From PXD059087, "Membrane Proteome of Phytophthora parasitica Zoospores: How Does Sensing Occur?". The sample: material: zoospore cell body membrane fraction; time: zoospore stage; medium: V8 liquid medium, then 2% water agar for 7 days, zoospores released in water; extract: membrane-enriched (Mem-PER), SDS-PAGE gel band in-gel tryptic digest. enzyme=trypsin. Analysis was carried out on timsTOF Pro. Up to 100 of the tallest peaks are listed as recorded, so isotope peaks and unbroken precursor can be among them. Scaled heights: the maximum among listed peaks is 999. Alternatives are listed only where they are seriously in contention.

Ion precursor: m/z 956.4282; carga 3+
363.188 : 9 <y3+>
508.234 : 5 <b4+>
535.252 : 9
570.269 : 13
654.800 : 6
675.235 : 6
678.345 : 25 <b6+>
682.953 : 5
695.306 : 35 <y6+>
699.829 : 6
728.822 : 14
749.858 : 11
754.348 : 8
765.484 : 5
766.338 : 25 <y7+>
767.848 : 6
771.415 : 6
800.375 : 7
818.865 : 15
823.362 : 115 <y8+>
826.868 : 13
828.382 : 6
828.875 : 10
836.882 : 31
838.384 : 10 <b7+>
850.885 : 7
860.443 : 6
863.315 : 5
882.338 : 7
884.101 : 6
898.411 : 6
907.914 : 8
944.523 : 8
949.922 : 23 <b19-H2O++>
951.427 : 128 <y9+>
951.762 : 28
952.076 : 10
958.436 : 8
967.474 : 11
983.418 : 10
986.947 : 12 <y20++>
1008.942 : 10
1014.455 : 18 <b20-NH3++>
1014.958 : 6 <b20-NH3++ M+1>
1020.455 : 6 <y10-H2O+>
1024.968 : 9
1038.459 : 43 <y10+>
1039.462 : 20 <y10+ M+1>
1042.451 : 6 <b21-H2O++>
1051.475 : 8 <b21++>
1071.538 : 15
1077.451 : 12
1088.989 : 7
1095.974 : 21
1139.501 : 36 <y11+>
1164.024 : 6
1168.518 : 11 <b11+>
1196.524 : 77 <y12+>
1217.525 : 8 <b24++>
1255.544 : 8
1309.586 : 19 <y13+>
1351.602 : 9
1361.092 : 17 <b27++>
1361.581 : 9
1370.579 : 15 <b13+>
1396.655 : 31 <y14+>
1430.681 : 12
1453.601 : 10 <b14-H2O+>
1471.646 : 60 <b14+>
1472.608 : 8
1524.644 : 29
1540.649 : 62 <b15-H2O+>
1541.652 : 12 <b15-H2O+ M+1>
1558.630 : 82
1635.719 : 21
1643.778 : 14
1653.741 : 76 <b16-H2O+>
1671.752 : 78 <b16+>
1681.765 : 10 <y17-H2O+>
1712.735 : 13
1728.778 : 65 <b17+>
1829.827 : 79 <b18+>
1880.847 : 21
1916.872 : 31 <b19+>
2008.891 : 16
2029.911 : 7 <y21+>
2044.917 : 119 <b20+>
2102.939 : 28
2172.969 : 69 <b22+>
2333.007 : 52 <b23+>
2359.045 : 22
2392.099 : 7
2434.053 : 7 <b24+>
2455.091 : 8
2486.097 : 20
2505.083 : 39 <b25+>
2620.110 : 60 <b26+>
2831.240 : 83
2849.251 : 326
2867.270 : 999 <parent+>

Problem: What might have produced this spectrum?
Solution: KYTDGIC(cam)GSGETTTSLGTSQGAC(cam)TADTK
Conf.: near certain
Lower-ranked matches: none

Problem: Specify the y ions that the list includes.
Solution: y3, y6, y7, y8, y9, y10, y11, y12, y13, y14, y20 and y21.

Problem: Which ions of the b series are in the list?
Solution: b4, b6, b7, b11, b13, b14, b16, b17, b18, b19, b20, b21, b22, b23, b24, b25, b26 and b27.

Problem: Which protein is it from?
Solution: Uncharacterized protein (AM587_10004340, A0A0W8CW84), residues 644 to 671; the same sequence is also encoded elsewhere (other genes: 2).

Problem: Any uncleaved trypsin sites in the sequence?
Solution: 1, namely after K1.